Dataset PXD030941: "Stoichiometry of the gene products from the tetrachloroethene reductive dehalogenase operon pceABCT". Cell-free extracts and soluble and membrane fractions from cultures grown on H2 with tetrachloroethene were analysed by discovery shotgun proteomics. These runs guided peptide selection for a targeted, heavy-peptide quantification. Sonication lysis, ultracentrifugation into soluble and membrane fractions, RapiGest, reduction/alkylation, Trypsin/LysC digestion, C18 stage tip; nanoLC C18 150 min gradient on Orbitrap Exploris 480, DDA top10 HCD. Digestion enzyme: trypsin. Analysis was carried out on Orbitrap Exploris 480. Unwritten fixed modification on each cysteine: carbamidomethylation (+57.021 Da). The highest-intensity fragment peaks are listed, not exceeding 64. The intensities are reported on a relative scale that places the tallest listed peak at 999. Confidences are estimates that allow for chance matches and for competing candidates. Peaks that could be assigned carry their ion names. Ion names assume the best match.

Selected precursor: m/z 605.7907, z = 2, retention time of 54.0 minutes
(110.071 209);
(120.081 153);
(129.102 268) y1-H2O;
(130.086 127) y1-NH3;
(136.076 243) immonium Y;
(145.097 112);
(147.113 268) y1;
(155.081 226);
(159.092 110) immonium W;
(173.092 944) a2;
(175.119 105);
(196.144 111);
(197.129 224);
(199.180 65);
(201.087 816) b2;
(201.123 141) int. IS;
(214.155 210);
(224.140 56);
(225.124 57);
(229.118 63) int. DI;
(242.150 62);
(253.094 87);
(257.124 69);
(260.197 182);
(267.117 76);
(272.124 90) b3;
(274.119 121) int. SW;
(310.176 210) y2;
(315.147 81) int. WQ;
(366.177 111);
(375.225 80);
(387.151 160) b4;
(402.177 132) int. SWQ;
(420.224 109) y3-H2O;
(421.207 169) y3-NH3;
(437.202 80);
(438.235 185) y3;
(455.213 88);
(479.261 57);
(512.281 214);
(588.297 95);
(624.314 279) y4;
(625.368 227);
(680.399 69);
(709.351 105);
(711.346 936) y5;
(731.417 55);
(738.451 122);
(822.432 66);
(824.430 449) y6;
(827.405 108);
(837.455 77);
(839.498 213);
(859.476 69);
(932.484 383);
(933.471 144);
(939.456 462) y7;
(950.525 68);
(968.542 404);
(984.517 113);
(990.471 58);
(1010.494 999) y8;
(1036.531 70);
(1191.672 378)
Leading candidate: AEADISWQYK 99%
Formula: C55H79N13O18; Calculated monoisotopic mass: 1209.5666 Da; Error: +0.2 ppm; Bonds covered: 8 of 9; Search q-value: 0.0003; Residues the ladder does not order: A1-E2